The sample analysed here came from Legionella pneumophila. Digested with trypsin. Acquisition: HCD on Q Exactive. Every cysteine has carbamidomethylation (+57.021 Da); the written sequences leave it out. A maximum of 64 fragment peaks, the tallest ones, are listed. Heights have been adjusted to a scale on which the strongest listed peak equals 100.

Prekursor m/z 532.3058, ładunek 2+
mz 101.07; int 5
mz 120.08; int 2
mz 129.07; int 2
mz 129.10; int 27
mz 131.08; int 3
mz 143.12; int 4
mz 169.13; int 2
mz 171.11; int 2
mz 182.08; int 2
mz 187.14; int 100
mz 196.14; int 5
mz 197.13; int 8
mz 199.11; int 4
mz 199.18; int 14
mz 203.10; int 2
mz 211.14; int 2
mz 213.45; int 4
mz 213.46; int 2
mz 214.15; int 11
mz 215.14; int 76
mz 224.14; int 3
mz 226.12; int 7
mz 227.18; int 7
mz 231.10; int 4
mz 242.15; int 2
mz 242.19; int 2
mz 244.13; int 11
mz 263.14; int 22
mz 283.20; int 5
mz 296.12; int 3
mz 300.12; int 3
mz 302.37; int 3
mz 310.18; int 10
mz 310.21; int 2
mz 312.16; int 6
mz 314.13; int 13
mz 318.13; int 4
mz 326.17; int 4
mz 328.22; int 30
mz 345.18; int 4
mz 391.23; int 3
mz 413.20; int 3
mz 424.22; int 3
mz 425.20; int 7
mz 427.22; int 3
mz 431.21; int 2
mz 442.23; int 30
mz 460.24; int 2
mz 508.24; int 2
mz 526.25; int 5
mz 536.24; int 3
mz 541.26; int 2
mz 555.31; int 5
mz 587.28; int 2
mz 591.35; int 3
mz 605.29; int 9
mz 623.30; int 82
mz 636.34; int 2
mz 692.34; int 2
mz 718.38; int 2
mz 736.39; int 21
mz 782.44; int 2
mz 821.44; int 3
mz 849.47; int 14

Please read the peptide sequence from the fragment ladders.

The neutral mass is 1062.597 Da for the 2+ precursor at m/z 532.3058.

y ions, from the C-terminus, starting at water plus a proton (19.018):
y1 182.08: +163.06 = Y
y2 310.18: +128.10 = K
y3 425.20: +115.02 = D
y4 526.25: +101.05 = T
y5 623.30: +97.05 = P
y6 736.39: +113.09 = L/I
y7 849.47: +113.08 = L/I
The gap from the last y ion to the whole peptide (MH+) is 214.13, which corresponds to perhaps L/I + T (order unknown)

We read the b series from the N-terminus, starting from a proton (1.007):
b2 215.14: +214.13 = perhaps L/I + T (order unknown)
b3 328.22: +113.08 = L/I

Result: <214.13>LLPTDKY, incomplete where a mass is shown. Each L may be isoleucine.

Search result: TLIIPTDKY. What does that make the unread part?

- TL: calculated 214.132, observed 214.13
Peptide mass: 1062.596 Da (calculated).

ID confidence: almost certain, 99%
Matched peaks: 187.14 a2+, 623.30 y5+, 215.14 b2+, 328.22 b3+, 442.23 PTDK internal, 736.39 y6+, 199.18 LI-CO internal, 849.47 y7+, 314.13 PTD internal, 244.13 DK internal, 310.18 y2+, 605.29 y5-H2O+, 197.13 b2-H2O+, 425.20 y3+, 227.18 LI internal, 312.16 y5++, 526.25 y4+, 345.18 TDK internal, 199.11 PT internal, 427.22 IPTD internal, 296.12 PTD-H2O internal, 310.21 b3-H2O+, 508.24 y4-H2O+, 182.08 y1+, 171.11 PT-CO internal, 718.38 y6-H2O+, 211.14 IP internal